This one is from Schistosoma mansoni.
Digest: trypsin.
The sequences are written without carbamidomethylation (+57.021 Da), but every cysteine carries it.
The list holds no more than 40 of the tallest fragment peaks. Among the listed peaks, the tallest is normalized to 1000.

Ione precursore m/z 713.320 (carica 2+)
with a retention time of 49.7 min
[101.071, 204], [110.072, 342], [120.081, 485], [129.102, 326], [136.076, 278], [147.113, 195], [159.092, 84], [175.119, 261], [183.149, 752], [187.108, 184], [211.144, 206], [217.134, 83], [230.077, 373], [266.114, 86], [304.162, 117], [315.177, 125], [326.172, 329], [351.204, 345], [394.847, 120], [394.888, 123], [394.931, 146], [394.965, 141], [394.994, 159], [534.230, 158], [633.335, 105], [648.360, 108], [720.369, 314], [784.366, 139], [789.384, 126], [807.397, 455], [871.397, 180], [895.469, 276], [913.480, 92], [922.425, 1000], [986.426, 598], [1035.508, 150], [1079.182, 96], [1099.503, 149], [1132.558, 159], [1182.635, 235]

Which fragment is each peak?
* 175.119 = y1
* 784.366 = y6
* 871.397 = y7
* 986.426 = y8
* 1099.503 = y9
* 230.077 = b2
* 633.335 = y5-64
* 720.369 = y6-64
* 807.397 = y7-64
* 922.425 = y8-64
* 1035.508 = y9-64
* 1132.558 = y10-64
* 326.172 = PLD internal
* 120.081 = immonium F

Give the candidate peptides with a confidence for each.
DNPLDSSVEFM[+15.9949]R
How sure: 0.99

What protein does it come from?
Calbindin-32, putative (A0A3Q0KMU9), residues 117 to 128.